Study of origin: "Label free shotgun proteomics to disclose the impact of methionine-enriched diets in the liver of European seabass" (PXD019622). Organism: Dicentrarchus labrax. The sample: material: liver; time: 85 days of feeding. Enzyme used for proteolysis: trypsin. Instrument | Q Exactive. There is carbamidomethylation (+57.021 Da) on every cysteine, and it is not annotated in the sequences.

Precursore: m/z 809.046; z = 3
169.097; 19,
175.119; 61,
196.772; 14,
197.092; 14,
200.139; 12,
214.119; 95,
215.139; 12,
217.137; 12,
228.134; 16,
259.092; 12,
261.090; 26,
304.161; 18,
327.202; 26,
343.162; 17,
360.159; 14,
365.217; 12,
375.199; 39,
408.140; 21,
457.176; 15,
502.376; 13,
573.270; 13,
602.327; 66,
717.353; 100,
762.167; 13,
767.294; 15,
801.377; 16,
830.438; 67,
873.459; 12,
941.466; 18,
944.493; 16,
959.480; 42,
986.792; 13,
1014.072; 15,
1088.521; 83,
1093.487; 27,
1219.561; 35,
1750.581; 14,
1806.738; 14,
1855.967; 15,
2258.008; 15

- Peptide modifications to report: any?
  None.

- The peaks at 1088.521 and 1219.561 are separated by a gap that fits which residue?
  Difference 131.040, in line with methionine (M) (residue mass 131.040).

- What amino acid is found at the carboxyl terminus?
  It is arginine (R).

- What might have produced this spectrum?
  VNIMDLDYELMEELDNIAER
How sure: secure

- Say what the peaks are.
  175.12 y1, 304.16 y2, 375.20 y3, 602.33 y5, 717.35 y6, 830.44 y7, 959.48 y8, 1088.52 y9, 1219.56 y10, 214.12 b2, 327.20 b3, 573.27 b5, 801.38 b7, 1093.49 b9, 941.47 y8-18, 197.09 b2-17, 200.14 internal NI-28, 228.13 internal NI, 259.09 internal EE, 261.09 internal ME, 343.16 internal LDN, 360.16 internal IMD, 408.14 internal DYE